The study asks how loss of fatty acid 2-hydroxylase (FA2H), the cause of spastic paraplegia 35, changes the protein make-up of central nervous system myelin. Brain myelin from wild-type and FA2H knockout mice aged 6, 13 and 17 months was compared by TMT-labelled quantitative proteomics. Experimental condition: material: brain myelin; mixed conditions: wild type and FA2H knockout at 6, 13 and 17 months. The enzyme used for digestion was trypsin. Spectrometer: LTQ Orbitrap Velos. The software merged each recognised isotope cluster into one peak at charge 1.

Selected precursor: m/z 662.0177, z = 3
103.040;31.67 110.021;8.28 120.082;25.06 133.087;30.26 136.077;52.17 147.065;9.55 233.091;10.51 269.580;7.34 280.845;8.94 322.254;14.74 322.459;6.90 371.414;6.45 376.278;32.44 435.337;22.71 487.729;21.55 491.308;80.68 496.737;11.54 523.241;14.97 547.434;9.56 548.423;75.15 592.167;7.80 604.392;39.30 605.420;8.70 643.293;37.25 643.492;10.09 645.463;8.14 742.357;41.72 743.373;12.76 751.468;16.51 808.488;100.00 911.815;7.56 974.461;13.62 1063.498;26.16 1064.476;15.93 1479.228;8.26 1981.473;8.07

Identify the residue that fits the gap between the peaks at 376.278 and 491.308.
The gap is 115.030, which matches aspartate (D), residue mass 115.027.

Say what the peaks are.
y1 = 376.278 | y2 = 491.308 | y3 = 604.392 | y4 = 751.468 | y5 = 808.488 | b6 = 643.293 | b7 = 742.357 | b9^2 = 496.737 | b10 = 1063.498 | b9-H2O = 974.461 | b9-H2O^2 = 487.729 | b10-H2O^2 = 523.241 | Imm-F = 120.082 | Imm-Y = 136.077

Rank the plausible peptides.
HYAGDVVYSAIGFIDK[+229.1629] 99%